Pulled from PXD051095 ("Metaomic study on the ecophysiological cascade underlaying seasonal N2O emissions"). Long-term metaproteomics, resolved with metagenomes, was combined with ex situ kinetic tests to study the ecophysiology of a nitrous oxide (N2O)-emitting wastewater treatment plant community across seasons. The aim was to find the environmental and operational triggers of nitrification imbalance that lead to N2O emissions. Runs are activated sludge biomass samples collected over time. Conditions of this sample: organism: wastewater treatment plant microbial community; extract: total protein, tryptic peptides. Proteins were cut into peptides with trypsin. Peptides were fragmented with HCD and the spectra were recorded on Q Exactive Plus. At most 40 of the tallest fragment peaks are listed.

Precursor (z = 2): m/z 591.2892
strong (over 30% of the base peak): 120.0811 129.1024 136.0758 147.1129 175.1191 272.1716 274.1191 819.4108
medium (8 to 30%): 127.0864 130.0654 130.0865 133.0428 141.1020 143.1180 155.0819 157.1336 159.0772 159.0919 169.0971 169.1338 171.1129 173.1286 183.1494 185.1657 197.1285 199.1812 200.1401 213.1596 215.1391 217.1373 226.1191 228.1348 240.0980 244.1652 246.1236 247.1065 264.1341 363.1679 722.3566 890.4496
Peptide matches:
1) QYAPGFNASAR 90%
Monoisotopic mass: 1180.5625 Da
Cleavages seen: 4 of 10
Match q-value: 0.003
Explained peaks: [(136.08, "Y immonium"), (175.12, "y1"), (120.08, "F immonium"), (819.41, "y8"), (274.12, "b2-H2O"), (264.13, "a2"), (890.45, "y9"), (363.17, "b3"), (226.12, "int APG"), (722.36, "y7")]